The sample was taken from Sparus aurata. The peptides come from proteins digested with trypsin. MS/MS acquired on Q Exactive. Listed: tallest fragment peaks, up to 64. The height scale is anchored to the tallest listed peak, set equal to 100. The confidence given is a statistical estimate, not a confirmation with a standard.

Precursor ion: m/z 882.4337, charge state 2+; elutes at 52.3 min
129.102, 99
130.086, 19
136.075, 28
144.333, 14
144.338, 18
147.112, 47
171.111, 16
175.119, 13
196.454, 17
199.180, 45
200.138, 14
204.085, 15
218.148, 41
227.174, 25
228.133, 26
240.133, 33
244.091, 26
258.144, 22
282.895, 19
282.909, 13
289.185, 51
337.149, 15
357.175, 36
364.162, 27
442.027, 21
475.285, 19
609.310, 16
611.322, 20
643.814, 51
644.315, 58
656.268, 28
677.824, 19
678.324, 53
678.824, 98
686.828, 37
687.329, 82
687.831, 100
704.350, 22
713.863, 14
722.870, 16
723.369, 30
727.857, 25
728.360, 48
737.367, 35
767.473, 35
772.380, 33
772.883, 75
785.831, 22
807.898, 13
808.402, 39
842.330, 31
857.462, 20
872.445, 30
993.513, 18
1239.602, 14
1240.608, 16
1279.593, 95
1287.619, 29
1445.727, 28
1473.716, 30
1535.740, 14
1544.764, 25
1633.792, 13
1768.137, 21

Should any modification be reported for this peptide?
Yes, report carbamidomethylation on C13.

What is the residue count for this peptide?
Its length is 15 residues.

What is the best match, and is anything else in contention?
  INEKPQVIADYEC(+57.02)GK: 0.99

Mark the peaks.
129.102 y1-H2O; 130.086 y1-NH3; 136.075 immonium Y; 147.112 y1; 200.138 a2; 228.133 b2; 357.175 b3; 364.162 y3; 656.268 y5; 704.350 y12++; 842.330 y7; 1279.593 y11

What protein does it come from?
Endothelial differentiation-related factor 1 (EDF1, A0A671VDY7), residues 99 to 113.